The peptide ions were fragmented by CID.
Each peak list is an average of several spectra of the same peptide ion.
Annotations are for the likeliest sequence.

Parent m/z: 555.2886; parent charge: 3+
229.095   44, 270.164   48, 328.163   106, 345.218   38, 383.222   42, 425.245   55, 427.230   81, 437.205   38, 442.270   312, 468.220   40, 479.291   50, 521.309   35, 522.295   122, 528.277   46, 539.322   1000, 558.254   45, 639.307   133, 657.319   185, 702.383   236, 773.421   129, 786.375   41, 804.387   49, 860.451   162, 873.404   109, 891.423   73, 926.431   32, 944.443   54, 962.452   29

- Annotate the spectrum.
  345.218 is y3; 442.270 is y4; 539.322 is y5; 270.164 is y5++; 702.383 is y6; 773.421 is y7; 860.451 is y8; 229.095 is b2; 328.163 is b3; 427.230 is b4; 657.319 is b6; 804.387 is b7; 891.423 is b8; 962.452 is b9; 425.245 is y4-NH3; 522.295 is y5-NH3; 639.307 is b6-H2O; 786.375 is b7-H2O; 873.404 is b8-H2O; 944.443 is b9-H2O

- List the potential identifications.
  PMVVETFSAYPPLGR (prob. 99%)

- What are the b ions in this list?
  b2, b3, b4, b6, b7, b8 and b9.

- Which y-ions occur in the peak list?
  y3, y4, y5, y6, y7 and y8.

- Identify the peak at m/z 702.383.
  The identity of the m/z 702.383 peak is y6: the last 6 residues (YPPLGR), charge 1+.

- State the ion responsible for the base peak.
  Ion y5 is the peak at m/z 539.322: the last 5 residues (PPLGR), charge 1+.